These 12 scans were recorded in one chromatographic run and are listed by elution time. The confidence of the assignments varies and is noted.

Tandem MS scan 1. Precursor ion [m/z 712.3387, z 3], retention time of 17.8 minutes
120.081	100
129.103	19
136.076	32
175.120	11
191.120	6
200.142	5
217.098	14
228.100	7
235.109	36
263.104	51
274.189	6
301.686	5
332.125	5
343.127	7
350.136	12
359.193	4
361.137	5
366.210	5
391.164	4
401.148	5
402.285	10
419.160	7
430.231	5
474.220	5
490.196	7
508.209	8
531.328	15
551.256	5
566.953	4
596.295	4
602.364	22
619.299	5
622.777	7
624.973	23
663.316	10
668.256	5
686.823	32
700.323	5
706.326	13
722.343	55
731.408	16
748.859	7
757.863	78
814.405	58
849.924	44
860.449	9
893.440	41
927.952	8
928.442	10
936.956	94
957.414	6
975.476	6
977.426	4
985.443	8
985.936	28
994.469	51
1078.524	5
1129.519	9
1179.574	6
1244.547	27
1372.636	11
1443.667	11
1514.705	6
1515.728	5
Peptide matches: {"FDSSALAAKDGD[-18.0106]DEEAEKVR": "75%", "FDSSALAAKD[-18.0106]GDDEEAEKVR": "10%"}
These differ only in where the modification sits.
Peak assignments (top candidate): 120.08 [F immonium] | 175.12 [y1+] | 200.14 [int(AK)] | 235.11 [a2+] | 263.10 [b2+] | 274.19 [y2+] | 301.69 [y5++] | 332.13 [b3-H2O+] | 350.14 [b3+] | 359.19 [int(SSAL)] | 361.14 [int(DSSA)] | 366.21 [y6++] | 402.29 [y3+] | 419.16 [b4-H2O+] | 490.20 [b5-H2O+] | 508.21 [b5+] | 531.33 [y4+] | 602.36 [y5+] | 622.78 [y11++] | 624.97 [y18+++] | 663.32 [y19+++] | 686.82 [y12++] | 722.34 [y13++] | 731.41 [y6+] | 748.86 [y14-H2O++] | 757.86 [y14++] | 814.41 [y15++] | 849.92 [y16++] | 860.45 [y7+] | 893.44 [y17++] | 927.95 [y18-H2O++] | 928.44 [y18-NH3++] | 936.96 [y18++] | 975.48 [y8+] | 994.47 [y19++] | 1129.52 [y10+] | 1244.55 [y11+] | 1372.64 [y12+] | 1443.67 [y13+] | 1514.71 [y14+]

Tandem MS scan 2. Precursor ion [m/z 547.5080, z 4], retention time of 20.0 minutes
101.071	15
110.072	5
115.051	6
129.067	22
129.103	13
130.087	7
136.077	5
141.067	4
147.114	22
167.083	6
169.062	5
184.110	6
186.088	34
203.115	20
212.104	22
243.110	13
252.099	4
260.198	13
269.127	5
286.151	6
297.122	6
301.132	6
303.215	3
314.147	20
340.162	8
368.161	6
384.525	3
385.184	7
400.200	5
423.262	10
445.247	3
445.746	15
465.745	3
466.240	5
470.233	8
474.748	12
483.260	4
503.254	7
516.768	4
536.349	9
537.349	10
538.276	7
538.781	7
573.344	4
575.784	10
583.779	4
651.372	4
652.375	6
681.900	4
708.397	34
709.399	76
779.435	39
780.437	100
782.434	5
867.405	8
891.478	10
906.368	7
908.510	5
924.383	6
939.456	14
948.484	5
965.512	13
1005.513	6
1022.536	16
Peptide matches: none found

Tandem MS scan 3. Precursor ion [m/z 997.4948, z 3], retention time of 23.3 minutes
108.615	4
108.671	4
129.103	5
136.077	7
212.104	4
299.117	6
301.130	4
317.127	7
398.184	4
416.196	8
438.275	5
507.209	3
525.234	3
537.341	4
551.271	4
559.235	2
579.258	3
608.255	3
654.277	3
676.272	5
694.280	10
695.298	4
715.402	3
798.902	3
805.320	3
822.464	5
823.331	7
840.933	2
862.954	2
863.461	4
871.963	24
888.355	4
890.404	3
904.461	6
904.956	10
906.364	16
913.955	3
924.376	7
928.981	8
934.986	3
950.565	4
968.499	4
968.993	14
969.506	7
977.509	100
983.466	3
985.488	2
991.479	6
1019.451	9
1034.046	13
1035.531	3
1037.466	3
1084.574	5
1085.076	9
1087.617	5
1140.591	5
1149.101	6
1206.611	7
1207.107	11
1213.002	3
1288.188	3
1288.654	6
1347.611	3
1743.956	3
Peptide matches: {"YH[+15.9949]VYDETIPNPTDENVHKGVEVYKK": "70%"}
Peak assignments: 129.10 [y1-H2O+] | 136.08 [Y immonium] | 212.10 [int(PN)] | 299.12 [b2-H2O+] | 317.13 [b2+] | 398.18 [b3-H2O+] | 416.20 [b3+] | 438.28 [y3+] | 507.21 [int(VYDE)] | 525.23 [int(PNPTD)] | 537.34 [y4+] | 579.26 [b4+] | 654.28 [int(PNPTDE)] | 676.27 [b5-H2O+] | 694.28 [b5+] | 715.40 [y12++] | 805.32 [b6-H2O+] | 822.46 [y7+] | 823.33 [b6+] | 862.95 [y15-H2O++] | 863.46 [y15-NH3++] | 871.96 [y15++] | 906.36 [b7-H2O+] | 924.38 [b7+] | 928.98 [y16++] | 950.57 [y8+] | 968.50 [y17-H2O++] | 968.99 [y17-NH3++] | 977.51 [y17++] | 991.48 [p-H2O+++] | 1019.45 [b8-H2O+] | 1034.05 [y18++] | 1037.47 [b8+] | 1084.57 [y19++] | 1085.08 [y19++ isotope] | 1087.62 [y9+] | 1140.59 [y20-NH3++] | 1149.10 [y20++] | 1206.61 [y21++] | 1207.11 [y21++ isotope]

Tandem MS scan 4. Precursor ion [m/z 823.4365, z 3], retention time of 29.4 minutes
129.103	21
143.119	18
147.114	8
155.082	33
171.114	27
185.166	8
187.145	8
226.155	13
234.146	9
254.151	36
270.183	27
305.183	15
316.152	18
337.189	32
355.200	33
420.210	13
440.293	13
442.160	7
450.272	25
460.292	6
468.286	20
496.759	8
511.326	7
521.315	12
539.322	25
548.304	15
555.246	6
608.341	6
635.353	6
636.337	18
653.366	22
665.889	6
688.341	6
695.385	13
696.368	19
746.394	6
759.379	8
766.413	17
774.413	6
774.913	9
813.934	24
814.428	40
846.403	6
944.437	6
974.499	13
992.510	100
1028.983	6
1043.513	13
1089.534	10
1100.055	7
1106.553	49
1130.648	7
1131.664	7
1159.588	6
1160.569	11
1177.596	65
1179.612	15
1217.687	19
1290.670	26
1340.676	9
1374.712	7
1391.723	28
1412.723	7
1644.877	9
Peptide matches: {"AVVIDDT[-18.0106]GAPGVTIANPEAFKDASK": "25%", "AVVIDD[-18.0106]TGAPGVTIANPEAFKDASK": "15%", "AVVID[-18.0106]DTGAPGVTIANPEAFKDASK": "15%"}
These differ only in where the modification sits.
Peak assignments (top candidate): 129.10 [y1-H2O+] | 143.12 [a2+] | 147.11 [y1+] | 155.08 [int(PG)] | 171.11 [b2+] | 234.15 [y2+] | 254.15 [int(PGV)] | 270.18 [b3+] | 305.18 [y3+] | 355.20 [int(PGVT)] | 420.21 [y4+] | 468.29 [int(PGVTI)] | 496.76 [y9++] | 539.32 [int(PGVTIA)] | 548.30 [y5+] | 766.41 [y7+] | 774.41 [y15++] | 774.91 [y15++ isotope] | 813.93 [y16-H2O++] | 814.43 [y16-NH3++] | 974.50 [y9-H2O+] | 992.51 [y9+] | 1043.51 [y21++] | 1089.53 [y10-NH3+] | 1100.06 [y22++] | 1106.55 [y10+] | 1159.59 [y11-H2O+] | 1160.57 [y11-NH3+] | 1177.60 [y11+] | 1290.67 [y12+] | 1391.72 [y13+] | 1644.88 [y16+]

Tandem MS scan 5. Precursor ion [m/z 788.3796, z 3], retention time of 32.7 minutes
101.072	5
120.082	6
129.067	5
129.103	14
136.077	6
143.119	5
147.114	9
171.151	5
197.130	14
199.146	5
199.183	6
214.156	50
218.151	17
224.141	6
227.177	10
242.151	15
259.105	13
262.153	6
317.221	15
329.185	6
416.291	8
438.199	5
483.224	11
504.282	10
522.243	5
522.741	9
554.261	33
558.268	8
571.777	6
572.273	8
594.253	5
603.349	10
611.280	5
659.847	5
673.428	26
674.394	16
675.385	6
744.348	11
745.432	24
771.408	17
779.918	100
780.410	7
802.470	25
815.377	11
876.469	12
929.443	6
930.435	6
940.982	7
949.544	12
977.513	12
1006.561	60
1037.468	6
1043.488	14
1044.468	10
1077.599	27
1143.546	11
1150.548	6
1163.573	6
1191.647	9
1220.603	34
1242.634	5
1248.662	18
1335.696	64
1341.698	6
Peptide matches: {"TGRNEWANN[+0.9840]VGGETMAAVIESR": "40%", "TGRNEWANNVGGETMAAVIESR isolated at M+1": "40%", "TGRNEWAN[+0.9840]NVGGETMAAVIESR": "10%"}
Peak assignments (top candidate): 242.15 [int(AAV)] | 262.15 [y2+] | 329.19 [y6-NH3++] | 504.28 [y4+] | 522.74 [b9++] | 558.27 [b5+] | 572.27 [b10++] | 603.35 [y5+] | 674.39 [y6+] | 744.35 [b6+] | 745.43 [y7+] | 815.38 [b7+] | 876.47 [y8+] | 929.44 [b8+] | 930.44 [b18++] | 977.51 [y9+] | 1044.47 [b9+] | 1143.55 [b10+] | 1163.57 [y11+] | 1220.60 [y12+]

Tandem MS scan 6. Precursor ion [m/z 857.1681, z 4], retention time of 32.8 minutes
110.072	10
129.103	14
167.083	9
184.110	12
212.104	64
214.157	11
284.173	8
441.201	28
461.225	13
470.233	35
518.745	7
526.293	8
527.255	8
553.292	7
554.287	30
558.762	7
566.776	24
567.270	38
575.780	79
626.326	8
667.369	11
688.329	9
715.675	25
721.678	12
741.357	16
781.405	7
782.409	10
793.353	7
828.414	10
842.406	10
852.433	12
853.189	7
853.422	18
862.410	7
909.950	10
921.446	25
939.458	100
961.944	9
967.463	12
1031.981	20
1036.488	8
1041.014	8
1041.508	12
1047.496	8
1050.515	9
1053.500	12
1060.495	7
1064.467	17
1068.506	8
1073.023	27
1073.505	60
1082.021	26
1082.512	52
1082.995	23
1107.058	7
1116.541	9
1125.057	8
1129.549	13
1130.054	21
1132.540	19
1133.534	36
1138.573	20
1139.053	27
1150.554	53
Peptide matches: {"QITDLLDAAGM[+15.9949]KYHVYDET[-18.0106]IPNPTDENVHK": "15%", "QITDLLDAAGM[+15.9949]KYHVYD[-18.0106]ETIPNPTDENVHK": "10%"}
These differ only in where the modification sits.
Peak assignments (top candidate): 110.07 [H immonium] | 129.10 [y1-H2O+] | 184.11 [int(PN-CO)] | 212.10 [int(PN)] | 214.16 [a2+] | 284.17 [y2+] | 441.20 [b4-NH3+] | 461.23 [y8-H2O++] | 470.23 [y8++] | 518.75 [y9-NH3++] | 527.26 [y9++] | 554.29 [b5-NH3+] | 566.78 [y10-H2O++] | 567.27 [y10-NH3++] | 575.78 [y10++] | 626.33 [y5+] | 667.37 [b6-NH3+] | 721.68 [b19+++] | 741.36 [y6+] | 781.41 [b7-H2O+] | 828.41 [b15-NH3++] | 842.41 [y7+] | 909.95 [b16-NH3++] | 921.45 [y8-H2O+] | 939.46 [y8+] | 967.46 [b17-NH3++] | 1031.98 [b18-NH3++] | 1053.50 [y9+] | 1073.51 [b19-NH3++] | 1082.02 [b19++] | 1129.55 [b20-H2O++] | 1130.05 [b20-H2O++ isotope] | 1132.54 [y10-H2O+] | 1133.53 [y10-NH3+] | 1150.55 [y10+]

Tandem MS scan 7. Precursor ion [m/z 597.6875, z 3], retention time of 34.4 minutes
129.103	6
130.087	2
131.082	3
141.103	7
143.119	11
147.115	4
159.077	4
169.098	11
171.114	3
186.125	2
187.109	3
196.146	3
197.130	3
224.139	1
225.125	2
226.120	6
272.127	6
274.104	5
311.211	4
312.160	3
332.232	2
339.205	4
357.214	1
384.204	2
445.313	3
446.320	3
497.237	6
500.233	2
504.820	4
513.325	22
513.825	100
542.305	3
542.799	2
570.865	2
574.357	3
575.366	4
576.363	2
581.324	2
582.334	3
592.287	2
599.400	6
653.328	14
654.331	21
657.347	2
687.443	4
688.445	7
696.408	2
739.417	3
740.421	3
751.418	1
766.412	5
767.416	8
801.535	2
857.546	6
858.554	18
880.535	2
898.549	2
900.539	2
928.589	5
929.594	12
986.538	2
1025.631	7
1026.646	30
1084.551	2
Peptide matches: {"QLSAD[-18.0106]VGIPAGLIELGKK": "75%", "QLS[-18.0106]ADVGIPAGLIELGKK": "10%"}
These differ only in where the modification sits.
Peak assignments (top candidate): 129.10 [y1-H2O+] | 130.09 [y1-NH3+] | 147.12 [y1+] | 224.14 [b2-H2O+] | 225.13 [b2-NH3+] | 226.12 [int(PAG)] | 312.16 [b3-NH3+] | 332.23 [y3+] | 339.21 [int(GIPA)] | 445.31 [y4+] | 497.24 [b5+] | 513.33 [y10++] | 574.36 [y5+] | 653.33 [b7+] | 687.44 [y6+] | 696.41 [y14++] | 766.41 [b8+] | 857.55 [y8+] | 928.59 [y9+] | 1025.63 [y10+]

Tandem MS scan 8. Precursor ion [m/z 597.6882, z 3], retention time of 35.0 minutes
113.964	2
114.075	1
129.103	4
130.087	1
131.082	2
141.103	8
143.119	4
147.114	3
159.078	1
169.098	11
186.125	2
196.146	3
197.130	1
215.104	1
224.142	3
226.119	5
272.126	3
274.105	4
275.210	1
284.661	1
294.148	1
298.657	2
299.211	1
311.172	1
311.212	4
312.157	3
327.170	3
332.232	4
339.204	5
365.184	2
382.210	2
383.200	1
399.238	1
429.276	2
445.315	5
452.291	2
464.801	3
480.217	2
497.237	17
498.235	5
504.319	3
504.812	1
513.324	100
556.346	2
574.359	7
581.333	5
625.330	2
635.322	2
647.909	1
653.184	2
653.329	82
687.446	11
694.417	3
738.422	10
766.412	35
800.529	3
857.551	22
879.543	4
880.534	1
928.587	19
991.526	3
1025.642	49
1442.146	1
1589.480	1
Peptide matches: {"QLS[-18.0106]ADVGIPAGLIELGKK": "55%", "QLSAD[-18.0106]VGIPAGLIELGKK": "25%"}
These differ only in where the modification sits.
Peak assignments (top candidate): 129.10 [y1-H2O+] | 130.09 [y1-NH3+] | 141.10 [int(PA-CO)] | 147.11 [y1+] | 169.10 [int(PA)] | 186.13 [int(GK)] | 215.10 [int(DV)] | 224.14 [b2-H2O+] | 226.12 [int(PAG)] | 272.13 [int(DVG)] | 275.21 [y2+] | 294.15 [b3-NH3+] | 299.21 [int(LGK)] | 311.17 [b3+] | 332.23 [y3+] | 339.20 [int(GIPA)] | 365.18 [b4-NH3+] | 382.21 [b4+] | 429.28 [y8++] | 445.32 [y4+] | 452.29 [int(PAGLI)] | 464.80 [y9++] | 480.22 [b5-NH3+] | 497.24 [b5+] | 504.32 [y10-H2O++] | 504.81 [y10-NH3++] | 513.32 [y10++] | 556.35 [y5-H2O+] | 574.36 [y5+] | 581.33 [int(PAGLIE)] | 625.33 [a7+] | 635.32 [b7-H2O+] | 647.91 [y13++] | 653.33 [b7+] | 687.45 [y6+] | 738.42 [a8+] | 766.41 [b8+] | 800.53 [y7+] | 857.55 [y8+] | 928.59 [y9+] | 991.53 [b11+] | 1025.64 [y10+]

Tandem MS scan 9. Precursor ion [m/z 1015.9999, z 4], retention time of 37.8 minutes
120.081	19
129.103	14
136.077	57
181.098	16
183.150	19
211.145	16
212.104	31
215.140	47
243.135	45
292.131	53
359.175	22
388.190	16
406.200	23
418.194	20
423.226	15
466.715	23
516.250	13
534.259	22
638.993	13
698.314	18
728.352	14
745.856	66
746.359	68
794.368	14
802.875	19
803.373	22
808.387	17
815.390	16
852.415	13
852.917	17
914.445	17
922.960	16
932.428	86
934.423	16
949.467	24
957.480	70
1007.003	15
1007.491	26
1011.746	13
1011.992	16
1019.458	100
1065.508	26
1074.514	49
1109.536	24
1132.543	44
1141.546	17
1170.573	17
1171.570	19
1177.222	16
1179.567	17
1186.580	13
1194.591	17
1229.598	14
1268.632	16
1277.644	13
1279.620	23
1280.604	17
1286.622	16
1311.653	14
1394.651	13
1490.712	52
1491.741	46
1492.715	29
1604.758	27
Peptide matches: {"EIYQPW[+15.9949]HTFKDNVGISTDPIVNPNFISPHNFMMR": "25%", "EIYQPWH[+15.9949]TFKDNVGISTDPIVNPNFISPHNFMMR": "10%"}
These differ only in where the modification sits.
Peak assignments (top candidate): 120.08 [F immonium] | 136.08 [Y immonium] | 183.15 [int(PI-CO)] | 211.15 [int(PI)] | 212.10 [int(NP)] | 215.14 [a2+] | 243.14 [b2+] | 292.13 [int(YQ)] | 359.18 [int(PNF)] | 388.19 [b3-H2O+] | 406.20 [b3+] | 418.19 [y6++] | 466.72 [y7++] | 516.25 [b4-H2O+] | 534.26 [b4+] | 698.31 [y5+] | 745.86 [y12++] | 746.36 [y12++ isotope] | 794.37 [y13-NH3++] | 802.88 [y13++] | 803.37 [y13++ isotope] | 852.42 [y14++] | 852.92 [y14++ isotope] | 914.45 [b15-NH3++] | 922.96 [b15++] | 932.43 [y7+] | 957.48 [y16++] | 1011.75 [p-NH3++++] | 1011.99 [p-NH3++++ isotope] | 1019.46 [y8+] | 1065.51 [y18++] | 1074.51 [b18++] | 1132.54 [y9+] | 1170.57 [b20-H2O++] | 1179.57 [b20++] | 1279.62 [y10+] | 1490.71 [y12+] | 1604.76 [y13+]

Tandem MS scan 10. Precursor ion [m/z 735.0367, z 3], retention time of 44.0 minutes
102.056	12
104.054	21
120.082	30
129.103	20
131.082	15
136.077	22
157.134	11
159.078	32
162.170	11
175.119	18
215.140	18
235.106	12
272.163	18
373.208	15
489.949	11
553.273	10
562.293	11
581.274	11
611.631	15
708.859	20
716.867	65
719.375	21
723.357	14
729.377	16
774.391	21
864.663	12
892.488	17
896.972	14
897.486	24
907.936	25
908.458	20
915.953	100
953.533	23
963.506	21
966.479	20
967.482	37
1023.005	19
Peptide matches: {"SALTPWDP[+15.9949]FRELDELQNR": "30%", "SALTPW[+15.9949]DPFRELDELQNR": "5%"}
These differ only in where the modification sits.
Peak assignments (top candidate): 102.06 [E immonium] | 120.08 [F immonium] | 131.08 [a2+] | 159.08 [b2+] | 175.12 [y1+] | 215.14 [int(LT)] | 272.16 [b3+] | 373.21 [b4+] | 716.87 [y11++] | 774.39 [y12++] | 915.95 [y14++] | 966.48 [y15++] | 1023.01 [y16++]

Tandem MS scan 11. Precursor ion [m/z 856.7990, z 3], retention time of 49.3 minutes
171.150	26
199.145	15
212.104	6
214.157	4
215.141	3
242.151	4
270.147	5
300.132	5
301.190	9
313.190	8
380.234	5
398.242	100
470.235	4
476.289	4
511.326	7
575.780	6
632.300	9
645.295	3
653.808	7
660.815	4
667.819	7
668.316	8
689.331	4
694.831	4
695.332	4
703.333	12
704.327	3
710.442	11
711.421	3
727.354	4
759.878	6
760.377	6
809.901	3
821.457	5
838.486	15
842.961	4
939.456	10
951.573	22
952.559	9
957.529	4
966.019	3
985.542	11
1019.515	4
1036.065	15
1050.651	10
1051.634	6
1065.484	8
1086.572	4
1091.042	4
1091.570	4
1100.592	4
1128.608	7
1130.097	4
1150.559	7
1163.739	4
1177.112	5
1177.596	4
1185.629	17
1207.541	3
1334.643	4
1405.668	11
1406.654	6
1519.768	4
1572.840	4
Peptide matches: {"VVNGQTGEVLEDAALVLQAQLPPGK, carrying a sodium ion in place of a proton (+21.982 Da) at an undetermined site": "90%"}
Peak assignments: 171.15 [a2+] | 199.15 [b2+] | 214.16 [int(LQ-CO)] | 242.15 [int(LQ)] | 300.13 [int(NGQ)] | 301.19 [y3+] | 313.19 [b3+] | 380.23 [y4-H2O+] | 398.24 [y4+] | 476.29 [y9++] | 511.33 [y5+] | 821.46 [y8-NH3+] | 838.49 [y8+] | 951.57 [y9+] | 985.54 [y19++] | 1019.52 [b10+] | 1036.07 [y20++] | 1128.61 [y22++] | 1177.11 [y23-NH3++] | 1185.63 [y23++] | 1334.64 [b13+] | 1405.67 [b14+]

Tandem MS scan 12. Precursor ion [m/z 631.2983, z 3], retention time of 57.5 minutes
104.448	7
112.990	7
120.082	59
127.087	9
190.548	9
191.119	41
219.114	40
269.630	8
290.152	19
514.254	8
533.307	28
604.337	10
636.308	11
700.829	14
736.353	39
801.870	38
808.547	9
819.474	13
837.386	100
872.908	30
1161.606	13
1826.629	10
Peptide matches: {"FAAMAEIMGENTAGLSTR, carrying a sodium ion in place of a proton (+21.982 Da) at an undetermined site": "40%"}
Peak assignments: 120.08 [F immonium] | 191.12 [a2+] | 219.11 [b2+] | 290.15 [b3+] | 533.31 [y5+] | 604.34 [y6+] | 636.31 [y12++] | 700.83 [y13++] | 736.35 [y14++] | 801.87 [y15++] | 837.39 [y16++] | 872.91 [y17++]

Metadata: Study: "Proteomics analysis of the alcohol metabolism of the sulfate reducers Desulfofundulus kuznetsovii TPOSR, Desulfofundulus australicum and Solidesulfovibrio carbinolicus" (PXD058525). Experimental condition: material: cells; genotype: wild type; treatment: electron donor: methanol; dose: 20 mM; medium: sulfate basal medium with cobalt and vitamin B12; time: mid-exponential phase. The peptides result from digestion with trypsin. Acquisition: HCD on Orbitrap Exploris 480.